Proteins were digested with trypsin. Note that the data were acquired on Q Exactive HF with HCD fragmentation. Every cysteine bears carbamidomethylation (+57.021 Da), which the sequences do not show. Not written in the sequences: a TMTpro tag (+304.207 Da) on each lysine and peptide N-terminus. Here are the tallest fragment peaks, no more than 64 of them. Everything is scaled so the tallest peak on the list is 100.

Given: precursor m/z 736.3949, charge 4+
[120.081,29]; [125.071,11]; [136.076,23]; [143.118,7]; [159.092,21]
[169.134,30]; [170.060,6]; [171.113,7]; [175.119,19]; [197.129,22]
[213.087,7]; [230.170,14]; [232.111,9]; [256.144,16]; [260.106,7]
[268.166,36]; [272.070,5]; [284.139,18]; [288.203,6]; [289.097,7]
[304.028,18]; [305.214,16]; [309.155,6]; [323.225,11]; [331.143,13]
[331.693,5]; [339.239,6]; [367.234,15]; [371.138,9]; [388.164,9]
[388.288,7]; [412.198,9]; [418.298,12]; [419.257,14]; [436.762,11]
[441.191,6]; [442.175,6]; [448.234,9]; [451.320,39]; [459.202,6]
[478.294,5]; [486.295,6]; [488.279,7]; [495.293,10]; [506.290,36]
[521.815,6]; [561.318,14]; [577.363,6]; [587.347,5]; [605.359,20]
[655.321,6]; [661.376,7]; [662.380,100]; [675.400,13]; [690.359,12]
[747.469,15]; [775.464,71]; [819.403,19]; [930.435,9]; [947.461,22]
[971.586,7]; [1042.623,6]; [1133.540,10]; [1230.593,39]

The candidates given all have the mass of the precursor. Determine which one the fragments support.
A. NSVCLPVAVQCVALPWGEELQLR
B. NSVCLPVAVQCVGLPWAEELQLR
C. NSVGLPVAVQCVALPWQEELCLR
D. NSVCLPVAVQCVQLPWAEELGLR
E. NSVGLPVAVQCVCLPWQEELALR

Final answer: C, NSVGLPVAVQCVALPWQEELCLR. Matched ions (b and y): 5 for A, 5 for B, 16 for C, 6 for D and 9 for E.

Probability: 99%
Ion assignments: 662.380 b4 | 775.464 b5 | 1230.593 y9 | 268.166 int. GLP | 506.290 b2 | 169.134 int. PV-CO | 947.461 y7 | 197.129 int. PV | 159.092 imm. W | 605.359 b3 | 819.403 y6 | 175.119 y1 | 284.139 int. PW | 256.144 int. PW-CO | 305.214 intact tag | 367.234 int. VGLP | 747.469 a5 | 561.318 y4 | 419.257 b1 | 331.143 int. CVA | 690.359 y5 | 1133.540 y8 | 495.293 int. PVAVQ | 412.198 int. PWQ | 448.234 y3 | 232.111 int. CV-CO | 388.164 int. VQC | 930.435 y7-NH3 | 488.279 b2-H2O | 171.113 int. GL | 289.097 int. QC | 260.106 int. CV | 143.118 int. GL-CO | 971.586 b7 | 577.363 a3 | 1042.623 b8 | 459.202 int. AVQC | 655.321 int. PVAVQC | 288.203 y2 | 587.347 b3-H2O | 478.294 a2